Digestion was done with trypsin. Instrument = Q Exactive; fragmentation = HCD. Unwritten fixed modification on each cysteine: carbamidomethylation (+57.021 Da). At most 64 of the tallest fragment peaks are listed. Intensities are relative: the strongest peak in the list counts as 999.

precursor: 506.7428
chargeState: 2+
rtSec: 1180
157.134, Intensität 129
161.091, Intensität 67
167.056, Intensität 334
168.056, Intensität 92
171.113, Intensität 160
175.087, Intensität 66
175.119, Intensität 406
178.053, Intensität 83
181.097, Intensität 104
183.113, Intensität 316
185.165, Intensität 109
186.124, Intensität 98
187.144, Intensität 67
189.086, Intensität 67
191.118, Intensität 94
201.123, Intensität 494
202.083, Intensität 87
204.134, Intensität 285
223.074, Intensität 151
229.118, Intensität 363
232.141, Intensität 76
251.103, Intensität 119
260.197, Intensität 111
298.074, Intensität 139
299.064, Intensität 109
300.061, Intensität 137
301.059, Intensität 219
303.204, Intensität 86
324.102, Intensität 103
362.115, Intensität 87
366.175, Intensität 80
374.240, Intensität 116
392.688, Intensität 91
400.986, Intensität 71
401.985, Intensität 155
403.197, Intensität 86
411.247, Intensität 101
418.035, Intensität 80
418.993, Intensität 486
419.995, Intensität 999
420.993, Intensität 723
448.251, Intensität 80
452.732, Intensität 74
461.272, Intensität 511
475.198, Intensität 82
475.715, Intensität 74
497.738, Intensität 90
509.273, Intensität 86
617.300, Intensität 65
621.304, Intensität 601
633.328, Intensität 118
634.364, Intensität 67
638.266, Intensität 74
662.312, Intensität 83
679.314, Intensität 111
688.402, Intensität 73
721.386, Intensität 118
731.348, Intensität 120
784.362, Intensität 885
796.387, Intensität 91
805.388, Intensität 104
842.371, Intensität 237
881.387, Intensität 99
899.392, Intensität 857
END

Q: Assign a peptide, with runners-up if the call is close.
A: LDYCSNLK [0.99]

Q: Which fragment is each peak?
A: a2 = 201.123, b2 = 229.118, y2 = 260.197, internal CSN = 362.115, y3 = 374.240, y6^2+ = 392.688, y4 = 461.272, internal CSNL = 475.198, precursor-18^2+ = 497.738, y5 = 621.304, y6 = 784.362, y7-18 = 881.387, y7 = 899.392

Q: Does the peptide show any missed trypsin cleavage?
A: None were missed.

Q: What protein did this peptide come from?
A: UDP-glucose 4,6-dehydratase (LOC104232298, A0A1U7X275, Nicotiana sylvestris), residues 41 to 48 (shared; other genes: 3).

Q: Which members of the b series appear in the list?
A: b2.